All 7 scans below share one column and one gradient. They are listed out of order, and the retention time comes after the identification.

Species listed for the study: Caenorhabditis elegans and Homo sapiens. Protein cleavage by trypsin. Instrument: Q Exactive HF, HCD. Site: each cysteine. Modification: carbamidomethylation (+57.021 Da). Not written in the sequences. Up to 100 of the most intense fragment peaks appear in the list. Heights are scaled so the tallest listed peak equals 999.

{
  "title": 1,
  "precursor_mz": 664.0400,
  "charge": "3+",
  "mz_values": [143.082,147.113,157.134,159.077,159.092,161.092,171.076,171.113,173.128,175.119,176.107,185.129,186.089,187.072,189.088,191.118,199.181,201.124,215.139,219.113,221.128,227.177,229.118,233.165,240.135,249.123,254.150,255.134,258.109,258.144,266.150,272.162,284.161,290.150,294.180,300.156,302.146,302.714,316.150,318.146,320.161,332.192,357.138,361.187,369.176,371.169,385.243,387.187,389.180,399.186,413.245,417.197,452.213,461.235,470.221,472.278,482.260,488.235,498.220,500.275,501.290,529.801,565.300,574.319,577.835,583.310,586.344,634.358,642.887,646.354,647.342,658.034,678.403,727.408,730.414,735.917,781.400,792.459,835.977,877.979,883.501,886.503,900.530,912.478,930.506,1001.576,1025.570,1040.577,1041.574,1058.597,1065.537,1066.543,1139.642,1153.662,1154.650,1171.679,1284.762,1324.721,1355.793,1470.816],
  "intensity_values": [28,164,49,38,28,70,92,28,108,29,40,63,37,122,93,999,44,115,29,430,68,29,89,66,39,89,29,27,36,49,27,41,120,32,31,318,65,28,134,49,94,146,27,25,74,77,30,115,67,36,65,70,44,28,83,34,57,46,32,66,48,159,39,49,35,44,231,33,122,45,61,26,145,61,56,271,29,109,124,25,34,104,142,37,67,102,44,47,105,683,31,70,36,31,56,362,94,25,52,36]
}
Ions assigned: 147.113 = y1, 332.192 = y3, 461.235 = y4, 574.319 = y5, 730.414 = y6, 900.530 = y8, 1001.576 = y9, 501.290 = y9++, 1058.597 = y10, 529.801 = y10++, 1171.679 = y11, 586.344 = y11++, 1284.762 = y12, 642.887 = y12++, 1355.793 = y13, 678.403 = y13++, 1470.816 = y14, 735.917 = y14++, 792.459 = y15++, 835.977 = y16++, 886.503 = y17++, 219.113 = b2, 320.161 = b3, 258.144 = y2-NH3, 883.501 = y8-NH3, 1040.577 = y10-H2O, 1041.574 = y10-NH3, 1153.662 = y11-H2O, 1154.650 = y11-NH3, 577.835 = y11-NH3++, 727.408 = y14-NH3++, 877.979 = y17-NH3++, 302.146 = b3-H2O, 389.180 = b4-H2O, 191.118 = a2, 658.034 = parent-H2O+++, 157.134 = internal AL-CO, 159.077 = internal GT, 161.092 = internal TS-CO, 171.076 = internal TS-H2O, 171.113 = internal LG, 173.128 = internal SL-CO, 185.129 = internal AL, 186.089 = internal GQ, 187.072 = internal DA, 189.088 = internal TS, 199.181 = internal LL-CO, 201.124 = internal SL, 221.128 = internal FT-CO, 227.177 = internal LL, 229.118 = internal LD, 249.123 = internal FT, 254.150 = internal LGT-H2O, 272.162 = internal LGT, 300.156 = internal LDA, 316.150 = internal SLD, 385.243 = internal LLGT, 387.187 = internal SLDA, 417.197 = internal TSLD
Interpretation: AFTSLDALLGTGLRLEGQK, 99%
Recorded at 142.2 min

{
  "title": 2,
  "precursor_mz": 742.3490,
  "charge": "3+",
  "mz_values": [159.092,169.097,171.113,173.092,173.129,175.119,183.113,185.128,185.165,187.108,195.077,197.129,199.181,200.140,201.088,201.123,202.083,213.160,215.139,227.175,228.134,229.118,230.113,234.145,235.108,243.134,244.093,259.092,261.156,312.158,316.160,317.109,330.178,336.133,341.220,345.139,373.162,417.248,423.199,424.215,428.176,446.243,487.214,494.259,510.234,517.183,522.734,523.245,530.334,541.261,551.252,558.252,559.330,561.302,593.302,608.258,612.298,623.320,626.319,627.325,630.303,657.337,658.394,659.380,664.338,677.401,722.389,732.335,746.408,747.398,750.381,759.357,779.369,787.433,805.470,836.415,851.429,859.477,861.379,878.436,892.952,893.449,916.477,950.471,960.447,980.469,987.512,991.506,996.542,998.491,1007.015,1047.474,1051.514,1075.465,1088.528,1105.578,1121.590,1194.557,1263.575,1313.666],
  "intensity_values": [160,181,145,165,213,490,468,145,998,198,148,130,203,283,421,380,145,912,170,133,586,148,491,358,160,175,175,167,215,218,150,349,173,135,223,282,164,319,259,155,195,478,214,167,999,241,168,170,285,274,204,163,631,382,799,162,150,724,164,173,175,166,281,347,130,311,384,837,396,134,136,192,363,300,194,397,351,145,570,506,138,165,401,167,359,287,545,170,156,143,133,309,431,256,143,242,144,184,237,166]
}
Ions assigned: 175.119 = y1, 423.199 = y3, 510.234 = y4, 623.320 = y5, 312.158 = y5++, 722.389 = y6, 851.429 = y7, 980.469 = y8, 1051.514 = y9, 230.113 = b2, 345.139 = b3, 630.303 = b6, 759.357 = b7, 1075.465 = b10, 787.433 = y7-CH4SO, 916.477 = y8-CH4SO, 987.512 = y9-CH4SO, 428.176 = b4-H2O, 541.261 = b5-H2O, 612.298 = b6-H2O, 317.109 = internal SND
Interpretation: TQDTIAESNDVAEEVLSTM[+15.9949]R, 99%
Recorded at 123.6 min

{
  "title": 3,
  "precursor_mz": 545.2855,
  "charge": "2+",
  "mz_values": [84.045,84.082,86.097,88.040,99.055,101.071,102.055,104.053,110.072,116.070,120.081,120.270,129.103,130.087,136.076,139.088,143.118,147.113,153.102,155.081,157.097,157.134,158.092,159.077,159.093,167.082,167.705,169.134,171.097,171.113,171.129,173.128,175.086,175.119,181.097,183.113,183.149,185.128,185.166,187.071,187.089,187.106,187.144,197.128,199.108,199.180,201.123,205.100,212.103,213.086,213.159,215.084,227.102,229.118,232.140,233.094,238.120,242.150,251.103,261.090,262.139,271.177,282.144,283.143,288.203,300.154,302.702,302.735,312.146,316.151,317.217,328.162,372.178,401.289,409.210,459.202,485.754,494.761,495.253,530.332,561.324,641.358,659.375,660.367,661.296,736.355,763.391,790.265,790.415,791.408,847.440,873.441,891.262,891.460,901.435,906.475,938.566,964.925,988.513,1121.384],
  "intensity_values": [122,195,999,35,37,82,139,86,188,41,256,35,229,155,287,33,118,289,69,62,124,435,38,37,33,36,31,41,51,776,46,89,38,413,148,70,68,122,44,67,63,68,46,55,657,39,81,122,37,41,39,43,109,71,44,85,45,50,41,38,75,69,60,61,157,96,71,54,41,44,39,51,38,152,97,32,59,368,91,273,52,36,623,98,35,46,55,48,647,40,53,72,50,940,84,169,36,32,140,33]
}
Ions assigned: 175.119 = y1, 288.203 = y2, 401.289 = y3, 530.332 = y4, 659.375 = y5, 790.415 = y6, 891.460 = y7, 988.513 = y8, 494.761 = y8++, 199.108 = b2, 300.154 = b3, 158.092 = y1-NH3, 271.177 = y2-NH3, 641.358 = y5-H2O, 485.754 = y8-H2O++, 181.097 = b2-H2O, 282.144 = b3-H2O, 171.113 = a2, 205.100 = internal TM-CO, 215.084 = internal TM-H2O, 233.094 = internal TM, 261.090 = internal ME, 372.178 = internal EEL, 84.045 = immonium E-H2O, 86.097 = immonium L/I, 102.055 = immonium E, 104.053 = immonium M
Interpretation: TPTMEELLR, 99%
Recorded at 103.5 min

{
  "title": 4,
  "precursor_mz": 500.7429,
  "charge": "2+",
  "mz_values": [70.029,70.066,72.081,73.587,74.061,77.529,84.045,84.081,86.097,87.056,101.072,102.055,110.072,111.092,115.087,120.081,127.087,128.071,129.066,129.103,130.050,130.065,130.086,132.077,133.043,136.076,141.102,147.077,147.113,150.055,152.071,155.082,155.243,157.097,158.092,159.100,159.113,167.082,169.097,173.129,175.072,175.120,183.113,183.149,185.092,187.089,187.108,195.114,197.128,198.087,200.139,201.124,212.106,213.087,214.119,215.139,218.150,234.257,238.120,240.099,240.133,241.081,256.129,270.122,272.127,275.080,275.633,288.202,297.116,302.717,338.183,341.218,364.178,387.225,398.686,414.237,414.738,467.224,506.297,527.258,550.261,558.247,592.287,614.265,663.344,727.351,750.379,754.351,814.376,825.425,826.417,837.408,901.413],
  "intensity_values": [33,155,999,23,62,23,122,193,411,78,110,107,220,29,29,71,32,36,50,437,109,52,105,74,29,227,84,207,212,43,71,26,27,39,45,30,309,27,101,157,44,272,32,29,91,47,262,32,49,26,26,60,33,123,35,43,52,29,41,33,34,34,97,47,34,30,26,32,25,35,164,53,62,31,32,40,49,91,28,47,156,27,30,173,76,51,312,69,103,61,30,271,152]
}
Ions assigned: 175.120 = y1, 338.183 = y2, 467.224 = y3, 614.265 = y4, 727.351 = y5, 364.178 = y5++, 814.376 = y6, 901.413 = y7, 187.108 = b2, 387.225 = b4, 158.092 = y1-NH3, 550.261 = y4-CH4SO, 663.344 = y5-CH4SO, 750.379 = y6-CH4SO, 398.686 = y6-H2O++, 837.408 = y7-CH4SO, 169.097 = b2-H2O, 256.129 = b3-H2O, 159.113 = a2, 72.081 = immonium V, 84.045 = immonium E-H2O, 86.097 = immonium L/I, 102.055 = immonium E, 136.076 = immonium Y
Interpretation: VSSLM[+15.9949]EYR, 99%
Recorded at 40.6 min

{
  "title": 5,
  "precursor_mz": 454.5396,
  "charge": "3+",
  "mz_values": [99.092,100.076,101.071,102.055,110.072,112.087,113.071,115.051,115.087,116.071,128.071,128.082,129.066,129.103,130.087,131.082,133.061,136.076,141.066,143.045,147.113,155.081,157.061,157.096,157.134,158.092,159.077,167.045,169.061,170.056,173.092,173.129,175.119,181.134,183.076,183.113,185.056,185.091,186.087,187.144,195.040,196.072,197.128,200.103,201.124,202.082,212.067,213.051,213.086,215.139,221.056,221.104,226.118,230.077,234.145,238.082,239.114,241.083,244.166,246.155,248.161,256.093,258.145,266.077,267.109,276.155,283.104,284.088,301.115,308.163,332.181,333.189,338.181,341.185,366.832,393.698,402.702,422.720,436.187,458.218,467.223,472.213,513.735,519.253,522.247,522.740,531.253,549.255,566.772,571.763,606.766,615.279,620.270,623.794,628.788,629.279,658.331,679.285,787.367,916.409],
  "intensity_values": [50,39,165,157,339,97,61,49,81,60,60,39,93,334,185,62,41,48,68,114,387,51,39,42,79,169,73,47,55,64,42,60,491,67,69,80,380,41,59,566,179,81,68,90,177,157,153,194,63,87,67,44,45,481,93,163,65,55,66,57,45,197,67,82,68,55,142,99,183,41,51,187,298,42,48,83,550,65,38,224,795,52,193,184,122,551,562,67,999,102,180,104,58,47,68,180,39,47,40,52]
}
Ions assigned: 175.119 = y1, 246.155 = y2, 333.189 = y3, 519.253 = y5, 338.181 = y6++, 402.702 = y7++, 467.223 = y8++, 531.253 = y9++, 566.772 = y10++, 623.794 = y11++, 230.077 = b2, 301.115 = b3, 158.092 = y1-NH3, 658.331 = y6-NH3, 787.367 = y7-NH3, 393.698 = y7-H2O++, 916.409 = y8-NH3, 458.218 = y8-H2O++, 522.247 = y9-H2O++, 522.740 = y9-NH3++, 615.279 = y11-NH3++, 212.067 = b2-H2O, 213.051 = b2-NH3, 283.104 = b3-H2O, 284.088 = b3-NH3, 202.082 = a2, 131.082 = internal SA-CO, 141.066 = internal SA-H2O, 159.077 = internal SA, 186.087 = internal NA, 200.103 = internal AQ, 472.213 = internal EERG, 101.071 = immonium Q, 102.055 = immonium E, 112.087 = immonium R-NH3
Interpretation: DNAQEERGESAR, 99%
Recorded at 9.9 min

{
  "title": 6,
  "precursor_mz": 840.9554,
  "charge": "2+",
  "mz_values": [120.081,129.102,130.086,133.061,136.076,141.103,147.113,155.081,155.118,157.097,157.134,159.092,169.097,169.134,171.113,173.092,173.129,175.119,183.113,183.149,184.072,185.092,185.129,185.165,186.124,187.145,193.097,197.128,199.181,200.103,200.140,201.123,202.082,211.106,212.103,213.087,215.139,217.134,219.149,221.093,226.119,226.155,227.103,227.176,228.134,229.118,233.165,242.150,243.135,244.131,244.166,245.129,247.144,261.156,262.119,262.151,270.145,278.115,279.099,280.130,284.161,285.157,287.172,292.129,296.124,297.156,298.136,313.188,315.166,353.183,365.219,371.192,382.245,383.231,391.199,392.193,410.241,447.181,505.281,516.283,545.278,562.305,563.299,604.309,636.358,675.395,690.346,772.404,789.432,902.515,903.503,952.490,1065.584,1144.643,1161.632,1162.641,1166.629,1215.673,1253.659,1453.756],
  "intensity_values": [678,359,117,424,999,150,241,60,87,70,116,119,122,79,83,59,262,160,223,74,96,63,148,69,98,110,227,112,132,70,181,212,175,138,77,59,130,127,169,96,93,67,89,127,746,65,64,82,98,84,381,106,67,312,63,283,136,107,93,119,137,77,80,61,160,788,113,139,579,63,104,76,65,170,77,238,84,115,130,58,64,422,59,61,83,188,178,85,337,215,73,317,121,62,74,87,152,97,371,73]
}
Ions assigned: 147.113 = y1, 261.156 = y2, 392.193 = y3, 505.281 = y4, 562.305 = y5, 675.395 = y6, 789.432 = y7, 952.490 = y8, 1065.584 = y9, 1166.629 = y10, 1253.659 = y11, 1453.756 = y13, 228.134 = b2, 315.166 = b3, 129.102 = y1-H2O, 130.086 = y1-NH3, 244.131 = y2-NH3, 545.278 = y5-NH3, 772.404 = y7-NH3, 211.106 = b2-NH3, 297.156 = b3-H2O, 298.136 = b3-NH3, 410.241 = b4-H2O, 200.140 = a2, 287.172 = a3, 171.113 = internal IG, 173.129 = internal SI-CO, 183.113 = internal SI-H2O, 184.072 = internal NS-H2O, 187.145 = internal TL-CO, 197.128 = internal TL-H2O, 201.123 = internal SI, 202.082 = internal NS, 215.139 = internal TL, 278.115 = internal YN, 285.157 = internal NIG, 391.199 = internal LYN, 136.076 = immonium Y
Interpretation: LNSISTLYNIGLMNK, 99%
Recorded at 141.1 min

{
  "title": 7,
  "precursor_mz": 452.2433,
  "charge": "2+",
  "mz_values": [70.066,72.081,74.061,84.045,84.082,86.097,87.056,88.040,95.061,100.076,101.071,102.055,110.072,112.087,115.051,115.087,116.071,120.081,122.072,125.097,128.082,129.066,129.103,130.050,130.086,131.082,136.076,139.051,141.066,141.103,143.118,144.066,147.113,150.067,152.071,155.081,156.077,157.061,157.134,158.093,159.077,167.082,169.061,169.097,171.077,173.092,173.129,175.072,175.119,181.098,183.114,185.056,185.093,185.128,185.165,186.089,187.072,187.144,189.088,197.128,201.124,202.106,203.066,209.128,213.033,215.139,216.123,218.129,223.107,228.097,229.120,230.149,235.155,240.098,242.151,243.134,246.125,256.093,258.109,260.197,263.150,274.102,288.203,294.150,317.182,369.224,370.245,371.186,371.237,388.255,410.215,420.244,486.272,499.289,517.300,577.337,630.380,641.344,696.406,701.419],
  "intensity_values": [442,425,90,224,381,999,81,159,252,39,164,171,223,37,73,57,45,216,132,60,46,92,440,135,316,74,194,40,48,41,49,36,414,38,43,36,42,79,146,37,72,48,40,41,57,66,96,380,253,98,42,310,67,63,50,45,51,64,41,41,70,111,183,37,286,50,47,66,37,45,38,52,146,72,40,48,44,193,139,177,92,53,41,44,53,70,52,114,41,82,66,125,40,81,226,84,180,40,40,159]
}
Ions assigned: 147.113 = y1, 260.197 = y2, 388.255 = y3, 517.300 = y4, 630.380 = y5, 701.419 = y6, 203.066 = b2, 274.102 = b3, 129.103 = y1-H2O, 130.086 = y1-NH3, 370.245 = y3-H2O, 499.289 = y4-H2O, 185.056 = b2-H2O, 256.093 = b3-H2O, 88.040 = a1, 175.072 = a2, 84.045 = immonium E-H2O, 84.082 = immonium K-NH3, 86.097 = immonium L/I, 101.071 = immonium Q, 102.055 = immonium E
Interpretation: DSAIEQLK, 99%
Recorded at 49.2 min